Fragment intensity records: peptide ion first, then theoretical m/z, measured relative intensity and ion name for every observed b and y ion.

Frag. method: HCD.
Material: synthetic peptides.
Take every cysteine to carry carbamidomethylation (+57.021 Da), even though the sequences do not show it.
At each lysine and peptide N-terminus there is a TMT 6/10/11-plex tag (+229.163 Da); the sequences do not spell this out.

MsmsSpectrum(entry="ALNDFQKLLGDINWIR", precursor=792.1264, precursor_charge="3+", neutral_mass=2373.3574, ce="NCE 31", peakList=[(175.12, 34, "y(1)"), (288.20, 3, "y(2)"), (301.21, 14, "b(1)"), (414.29, 7, "b(2)"), (474.28, 4, "y(3)"), (528.33, 3, "b(3)"), (588.33, 4, "y(4)"), (638.38, 31, "b(7)++"), (643.36, 52, "b(4)"), (694.92, 30, "b(8)++"), (701.41, 62, "y(5)"), (728.95, 9, "y(10)++"), (751.46, 35, "b(9)++"), (779.97, 7, "b(10)++"), (816.44, 3, "y(6)"), (837.48, 100, "b(11)++"), (866.51, 80, "y(12)++"), (873.46, 18, "y(7)"), (894.03, 8, "b(12)++"), (918.49, 5, "b(6)"), (924.02, 3, "y(13)++"), (951.05, 32, "b(13)++"), (981.04, 13, "y(14)++"), (986.54, 13, "y(8)"), (1037.59, 11, "y(15)++"), (1044.09, 18, "b(14)++"), (1099.63, 12, "y(9)"), (1100.63, 27, "b(15)++")])

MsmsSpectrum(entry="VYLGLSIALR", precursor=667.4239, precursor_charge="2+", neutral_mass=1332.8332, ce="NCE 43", peakList=[(175.12, 100, "y(1)"), (288.20, 8, "y(2)"), (329.24, 52, "b(1)"), (359.24, 8, "y(3)"), (365.23, 6, "y(7)++"), (492.30, 38, "b(2)"), (605.39, 15, "b(3)"), (662.41, 44, "b(4)"), (672.44, 4, "y(6)"), (729.46, 18, "y(7)"), (775.49, 27, "b(5)"), (842.55, 13, "y(8)"), (862.52, 50, "b(6)"), (975.61, 7, "b(7)"), (1005.61, 32, "y(9)"), (1046.64, 7, "b(8)")])

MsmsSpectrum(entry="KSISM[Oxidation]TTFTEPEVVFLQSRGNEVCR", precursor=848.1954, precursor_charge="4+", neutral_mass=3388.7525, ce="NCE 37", peakList=[(175.12, 31, "y(1)"), (294.22, 8, "b(1)++"), (335.15, 5, "y(2)"), (337.73, 12, "b(2)++"), (394.28, 20, "b(3)++"), (434.22, 14, "y(3)"), (437.79, 18, "b(4)++"), (511.31, 8, "b(5)++"), (561.83, 11, "b(6)++"), (563.26, 3, "y(4)"), (587.43, 8, "b(1)"), (597.31, 5, "y(15)+++"), (609.80, 6, "y(10)++"), (612.36, 17, "b(7)++"), (683.34, 8, "y(11)++"), (685.89, 12, "b(8)++"), (732.87, 12, "y(12)++"), (734.33, 12, "y(6)"), (736.42, 14, "b(9)++"), (782.41, 20, "y(13)++"), (800.94, 20, "b(10)++"), (846.93, 9, "y(14)++"), (874.58, 6, "b(4)"), (895.45, 100, "y(15)++"), (913.98, 11, "b(12)++"), (959.98, 18, "y(16)++"), (1010.50, 28, "y(17)++"), (1084.03, 17, "y(18)++"), (1134.56, 22, "y(19)++"), (1185.08, 11, "y(20)++")])

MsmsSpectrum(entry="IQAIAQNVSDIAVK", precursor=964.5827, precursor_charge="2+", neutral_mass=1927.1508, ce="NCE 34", peakList=[(343.25, 64, "b(1)"), (376.28, 100, "y(1)"), (471.31, 57, "b(2)"), (475.34, 45, "y(2)"), (542.35, 79, "b(3)"), (546.38, 51, "y(3)"), (655.43, 87, "b(4)"), (659.47, 65, "y(4)"), (726.47, 44, "b(5)"), (774.49, 11, "y(5)"), (793.46, 2, "y(13)++"), (854.53, 29, "b(6)"), (861.52, 37, "y(6)"), (960.59, 14, "y(7)"), (968.57, 26, "b(7)"), (1067.64, 21, "b(8)"), (1074.64, 21, "y(8)"), (1154.67, 6, "b(9)"), (1202.69, 16, "y(9)"), (1269.70, 36, "b(10)"), (1273.73, 38, "y(10)"), (1382.78, 10, "b(11)"), (1386.82, 12, "y(11)"), (1453.82, 13, "b(12)"), (1457.85, 11, "y(12)"), (1552.89, 10, "b(13)"), (1585.91, 8, "y(13)")])

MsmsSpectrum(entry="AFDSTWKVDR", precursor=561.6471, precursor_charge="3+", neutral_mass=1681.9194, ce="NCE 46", peakList=[(175.12, 100, "y(1)"), (290.15, 9, "y(2)"), (301.21, 33, "b(1)"), (389.21, 8, "y(3)"), (448.28, 19, "b(2)"), (466.78, 2, "y(5)++"), (517.30, 2, "y(6)++"), (560.82, 11, "y(7)++"), (563.30, 57, "b(3)"), (618.33, 2, "y(8)++"), (647.86, 3, "b(7)++"), (650.33, 19, "b(4)"), (691.87, 2, "y(9)++"), (746.47, 2, "y(4)"), (751.38, 17, "b(5)"), (754.91, 3, "b(9)++"), (932.55, 3, "y(5)"), (937.46, 4, "b(6)"), (1120.63, 3, "y(7)"), (1235.66, 2, "y(8)")])